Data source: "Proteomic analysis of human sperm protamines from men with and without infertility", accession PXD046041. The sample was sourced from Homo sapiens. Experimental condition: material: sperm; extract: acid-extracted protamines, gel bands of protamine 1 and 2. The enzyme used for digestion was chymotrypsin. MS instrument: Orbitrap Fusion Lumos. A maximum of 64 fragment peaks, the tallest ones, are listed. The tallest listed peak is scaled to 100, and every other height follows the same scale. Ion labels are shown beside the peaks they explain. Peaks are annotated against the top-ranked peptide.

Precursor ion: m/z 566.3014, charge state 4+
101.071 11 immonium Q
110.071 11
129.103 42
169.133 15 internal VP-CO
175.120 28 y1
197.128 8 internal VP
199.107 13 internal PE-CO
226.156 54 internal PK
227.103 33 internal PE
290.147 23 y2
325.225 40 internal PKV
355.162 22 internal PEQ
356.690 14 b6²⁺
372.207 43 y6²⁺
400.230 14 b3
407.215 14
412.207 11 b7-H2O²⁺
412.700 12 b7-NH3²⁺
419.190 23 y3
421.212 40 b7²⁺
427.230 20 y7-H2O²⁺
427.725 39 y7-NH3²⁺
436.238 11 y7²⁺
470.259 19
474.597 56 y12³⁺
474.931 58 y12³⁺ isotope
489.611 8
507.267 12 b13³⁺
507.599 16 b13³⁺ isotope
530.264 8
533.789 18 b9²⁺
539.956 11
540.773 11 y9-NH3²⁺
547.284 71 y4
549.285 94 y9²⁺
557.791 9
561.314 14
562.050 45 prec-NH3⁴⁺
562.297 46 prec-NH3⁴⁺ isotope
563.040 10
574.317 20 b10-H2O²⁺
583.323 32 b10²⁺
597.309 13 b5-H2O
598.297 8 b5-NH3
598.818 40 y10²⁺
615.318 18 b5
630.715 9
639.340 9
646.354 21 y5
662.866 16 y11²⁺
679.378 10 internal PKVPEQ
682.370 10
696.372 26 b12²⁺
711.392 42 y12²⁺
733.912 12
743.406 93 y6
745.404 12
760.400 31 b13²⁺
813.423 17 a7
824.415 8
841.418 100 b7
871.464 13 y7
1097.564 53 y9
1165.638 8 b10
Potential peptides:
#1 KRDQSPEPKVPEQPVKEDR - 99%
Precursor mass error: +0.0 ppm | Intensity explained: 88% | Backbone bonds with an ion: 14 of 18 | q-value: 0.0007 | From protein: A-kinase anchor protein 3 (AKAP3, O75969) | Measured neutral mass: 2261.176 Da | Peptide ends: one end was not made by the enzyme | Residues the ladder does not order: K1-D3, Q4-S5, P11-E12